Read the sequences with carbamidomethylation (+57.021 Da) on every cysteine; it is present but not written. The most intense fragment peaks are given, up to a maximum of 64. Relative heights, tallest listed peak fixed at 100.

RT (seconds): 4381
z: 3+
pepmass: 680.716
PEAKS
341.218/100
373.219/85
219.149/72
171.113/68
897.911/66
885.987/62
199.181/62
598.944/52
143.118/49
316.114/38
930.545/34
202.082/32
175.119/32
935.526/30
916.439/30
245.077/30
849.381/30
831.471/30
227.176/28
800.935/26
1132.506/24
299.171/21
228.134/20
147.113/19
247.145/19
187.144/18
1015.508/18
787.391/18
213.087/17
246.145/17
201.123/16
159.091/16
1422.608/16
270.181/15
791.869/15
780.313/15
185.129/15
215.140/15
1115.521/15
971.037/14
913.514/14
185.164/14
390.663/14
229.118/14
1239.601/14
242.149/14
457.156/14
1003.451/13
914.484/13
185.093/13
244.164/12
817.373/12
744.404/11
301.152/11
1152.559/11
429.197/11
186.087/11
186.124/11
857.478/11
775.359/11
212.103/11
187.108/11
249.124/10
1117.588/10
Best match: VAVGIIQEIDKEEFKPPK
How sure: very high, 99%
Could also be: -
PTMs: none; Molecular formula: C94H154N22O28; Calculated monoisotopic mass: 2039.1303 Da; Bond coverage: 10 of 17; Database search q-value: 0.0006; Protein's organism: Giardia intestinalis; Observed mass: 2039.126 Da; Specificity: one end was not made by the enzyme; Residues the ladder does not order: I6-I9, D10-E12, E13-K15
Fragment assignments:
143.118  a2
147.113  y1
171.113  b2
228.134  int. AVG
244.164  y2
270.181  b3
341.218  y3
373.219  y6(2+)
800.935  y13(2+)
857.478  y14(2+)
885.987  y15(2+)
935.526  y16(2+)
971.037  y17(2+)
1117.588  y9

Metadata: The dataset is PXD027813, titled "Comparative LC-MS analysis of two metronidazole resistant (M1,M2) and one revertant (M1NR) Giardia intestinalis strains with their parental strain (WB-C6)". The analysed material came from Giardia lamblia ATCC 50803. Recorded for this sample: material: trophozoite cells; medium: TYI-S-33; strain: WB-C6; genotype: parental, metronidazole sensitive. The protease used was trypsin. The spectra come from Q Exactive Plus, and fragmentation was by HCD.